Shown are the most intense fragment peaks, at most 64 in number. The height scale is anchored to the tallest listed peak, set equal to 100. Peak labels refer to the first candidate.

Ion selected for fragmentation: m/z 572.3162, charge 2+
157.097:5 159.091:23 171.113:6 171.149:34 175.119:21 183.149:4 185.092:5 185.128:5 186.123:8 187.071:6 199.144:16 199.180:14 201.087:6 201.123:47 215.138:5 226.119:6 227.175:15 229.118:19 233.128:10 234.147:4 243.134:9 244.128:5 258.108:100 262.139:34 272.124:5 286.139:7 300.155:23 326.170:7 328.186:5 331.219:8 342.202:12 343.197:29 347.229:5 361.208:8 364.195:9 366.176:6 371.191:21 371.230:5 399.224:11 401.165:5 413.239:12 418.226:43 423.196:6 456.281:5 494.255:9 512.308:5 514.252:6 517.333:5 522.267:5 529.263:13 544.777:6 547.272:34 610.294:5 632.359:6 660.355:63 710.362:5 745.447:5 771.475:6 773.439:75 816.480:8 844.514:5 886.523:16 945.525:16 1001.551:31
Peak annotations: internal GV (157.097) | internal AD (187.071) | internal IL-CO (199.180) | internal DI-CO (201.123) | internal LE-CO (215.138) | internal IL (227.175) | internal DI (229.118) | internal LE (243.134) | y2-H2O (244.128) | b3 (258.108) | y2 (262.139) | internal GVD (272.124) | internal EGV (286.139) | internal ADI (300.155) | internal DIL (342.202) | y3-H2O (343.197) | y3 (361.208) | b4 (371.191) | internal LEGV (399.224) | internal EGVD (401.165) | internal ADIL (413.239) | y4 (418.226) | y5-H2O (529.263) | y5 (547.272) | y6 (660.355) | y7 (773.439) | y8 (886.523) | y9 (1001.551)
Assignment: AADILLEGVDK
P(correct): 99%
Precursor error: -0.4 ppm
Explained intensity: 69%
Order not fixed by the main ion series: D10-K11

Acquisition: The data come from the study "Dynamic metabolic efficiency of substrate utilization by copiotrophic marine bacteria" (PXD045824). The study covers Alteromonas macleodii and Ruegeria pomeroyi DSS-3. The sample: strain: DSS-3; material: cells; medium: acetate. enzyme=trypsin. Note that the instrument was Orbitrap Fusion.